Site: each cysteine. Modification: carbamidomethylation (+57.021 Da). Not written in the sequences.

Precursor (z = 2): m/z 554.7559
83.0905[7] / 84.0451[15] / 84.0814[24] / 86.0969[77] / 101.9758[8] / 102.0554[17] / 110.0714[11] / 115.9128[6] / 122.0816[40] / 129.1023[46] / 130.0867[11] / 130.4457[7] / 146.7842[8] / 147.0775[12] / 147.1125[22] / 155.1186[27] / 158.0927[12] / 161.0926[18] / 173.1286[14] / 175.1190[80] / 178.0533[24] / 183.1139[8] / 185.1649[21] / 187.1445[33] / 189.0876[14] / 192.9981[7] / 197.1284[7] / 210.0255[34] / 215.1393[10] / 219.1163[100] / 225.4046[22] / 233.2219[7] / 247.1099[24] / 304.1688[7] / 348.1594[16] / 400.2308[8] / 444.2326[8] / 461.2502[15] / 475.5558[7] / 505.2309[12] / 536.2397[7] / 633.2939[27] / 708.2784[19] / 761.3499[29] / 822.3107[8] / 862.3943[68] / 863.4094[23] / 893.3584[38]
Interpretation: M(+15.99)VTGAGDNTAR, 0.99
Modifications: oxidation on M1
Molecular formula: C42H73N15O18S
Monoisotopic mass: 1107.4979 Da
Mass error: -0.6 ppm
Taxon: Saccharomyces cerevisiae
Order not shown by the fragments: M1-V2, G4-A5, G6-D7, N8-A10
Assignments: [(158.0927, "y1-17"), (175.1190, "y1"), (183.1139, "b2-64"), (219.1163, "a2"), (247.1099, "b2"), (348.1594, "b3"), (461.2502, "y4"), (633.2939, "y6"), (761.3499, "y8"), (862.3943, "y9")]

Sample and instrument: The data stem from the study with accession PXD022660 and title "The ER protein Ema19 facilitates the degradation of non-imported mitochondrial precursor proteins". The study covers Chlamydomonas reinhardtii and Saccharomyces cerevisiae. Sample details: material: cell lysate; medium: full medium with 2% glucose; extract: GFP-Trap co-immunoprecipitation, on-bead tryptic digest. Digested with trypsin. Instrument = Q Exactive HF. Note that fragments of known charge are reported as if singly charged.